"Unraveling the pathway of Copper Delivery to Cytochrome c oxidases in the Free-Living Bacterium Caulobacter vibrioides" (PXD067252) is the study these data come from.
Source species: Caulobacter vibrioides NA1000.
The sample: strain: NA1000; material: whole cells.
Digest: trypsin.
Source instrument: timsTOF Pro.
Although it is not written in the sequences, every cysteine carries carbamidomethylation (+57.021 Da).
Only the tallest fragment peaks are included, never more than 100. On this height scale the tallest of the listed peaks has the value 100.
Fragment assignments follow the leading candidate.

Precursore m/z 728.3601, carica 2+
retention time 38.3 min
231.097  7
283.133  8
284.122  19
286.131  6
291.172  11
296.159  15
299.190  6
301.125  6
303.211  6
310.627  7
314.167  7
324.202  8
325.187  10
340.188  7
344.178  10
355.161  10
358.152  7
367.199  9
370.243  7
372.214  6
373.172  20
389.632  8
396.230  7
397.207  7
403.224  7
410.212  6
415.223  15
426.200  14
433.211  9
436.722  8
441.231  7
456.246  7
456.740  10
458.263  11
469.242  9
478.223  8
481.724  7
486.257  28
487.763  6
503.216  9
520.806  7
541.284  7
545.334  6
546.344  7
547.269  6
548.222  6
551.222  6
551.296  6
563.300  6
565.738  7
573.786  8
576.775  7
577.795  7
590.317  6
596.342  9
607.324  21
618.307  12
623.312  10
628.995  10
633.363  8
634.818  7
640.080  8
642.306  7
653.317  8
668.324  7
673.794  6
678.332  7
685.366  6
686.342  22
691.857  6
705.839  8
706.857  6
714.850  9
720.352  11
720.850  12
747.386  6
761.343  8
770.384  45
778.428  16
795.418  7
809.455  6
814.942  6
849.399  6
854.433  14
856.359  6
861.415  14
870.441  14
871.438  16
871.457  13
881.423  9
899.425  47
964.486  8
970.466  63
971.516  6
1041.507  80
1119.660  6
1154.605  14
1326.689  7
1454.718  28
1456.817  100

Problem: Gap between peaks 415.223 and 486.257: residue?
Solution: Measured gap 71.034 versus residue mass 71.037: a match to alanine (A).

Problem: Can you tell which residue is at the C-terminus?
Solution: Arginine, symbol R.

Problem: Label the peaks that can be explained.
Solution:
m/z 284.122: b3-H2O
m/z 397.207: b4-H2O
m/z 403.224: y3
m/z 415.223: b4
m/z 433.211: GFDL internal
m/z 458.263: a5
m/z 486.257: b5
m/z 577.795: y10^2+
m/z 607.324: y5
m/z 642.306: y11^2+
m/z 668.324: b7-H2O
m/z 686.342: b7
m/z 770.384: y6
m/z 849.399: b8
m/z 881.423: y7-H2O
m/z 899.425: y7
m/z 970.466: y8
m/z 1041.507: y9
m/z 1154.605: y10

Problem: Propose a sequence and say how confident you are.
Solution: ATELAAEYGFDLR - 0.99